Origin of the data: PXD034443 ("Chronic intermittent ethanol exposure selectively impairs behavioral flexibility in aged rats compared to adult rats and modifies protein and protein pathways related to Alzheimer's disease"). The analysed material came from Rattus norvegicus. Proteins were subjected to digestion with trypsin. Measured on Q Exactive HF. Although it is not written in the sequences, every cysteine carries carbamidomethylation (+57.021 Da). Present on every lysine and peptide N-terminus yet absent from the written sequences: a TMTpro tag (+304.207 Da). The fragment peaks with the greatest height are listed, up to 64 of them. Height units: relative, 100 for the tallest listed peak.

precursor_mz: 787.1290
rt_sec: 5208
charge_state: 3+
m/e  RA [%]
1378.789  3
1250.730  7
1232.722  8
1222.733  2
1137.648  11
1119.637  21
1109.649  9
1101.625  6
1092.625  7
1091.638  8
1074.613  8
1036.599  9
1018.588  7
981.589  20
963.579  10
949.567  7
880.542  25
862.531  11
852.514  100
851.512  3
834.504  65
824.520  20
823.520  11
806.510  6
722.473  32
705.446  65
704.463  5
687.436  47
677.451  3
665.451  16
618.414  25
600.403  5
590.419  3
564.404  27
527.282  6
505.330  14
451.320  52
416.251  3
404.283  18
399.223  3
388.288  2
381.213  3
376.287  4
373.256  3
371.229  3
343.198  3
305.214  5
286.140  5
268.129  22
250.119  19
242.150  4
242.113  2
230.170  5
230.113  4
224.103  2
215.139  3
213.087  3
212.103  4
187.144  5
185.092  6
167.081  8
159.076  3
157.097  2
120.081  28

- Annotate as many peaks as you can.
  451.320: y1 +K
564.404: y2 +L
665.451: y3 +T
722.473: y4 +G
823.520: y5 +T
880.542: y6 +G
981.589: y7 +T
1109.649: y8 +Q
1222.733: y9 +L
404.283: b1 +V
505.330: b2 +T
618.414: b3 +L
705.446: b4 +S
852.514: b5 +F
949.567: b6 +P
1036.599: b7 +S
1137.648: b8 +T
1250.730: b9 +L
1378.789: b10 +Q
704.463: y4-H2O
862.531: y6-H2O
963.579: y7-H2O
1091.638: y8-H2O
1092.625: y8-NH3
600.403: b3-H2O
687.436: b4-H2O
834.504: b5-H2O
1018.588: b7-H2O
1119.637: b8-H2O
1232.722: b9-H2O
376.287: a1
590.419: a3
677.451: a4
824.520: a5
157.097: int(PS-CO)
159.076: int(TG)
167.081: int(PS-H2O)
185.092: int(PS)
187.144: int(TL-CO)
212.103: int(QT-H2O)
215.139: int(TL)
230.113: int(QT)
242.150: int(LQ)
268.129: int(PST-H2O)
286.140: int(PST)
343.198: int(TLQ)
399.223: int(PSTL)
527.282: int(PSTLQ)
120.081: imm. F
305.214: cleaved tag

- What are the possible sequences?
  VTLSFPSTLQTGTGTLK
Reliability: confident

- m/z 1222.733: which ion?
  m/z 1222.733 corresponds to y9, i.e. the last 9 residues (LQTGTGTLK), charge 1+.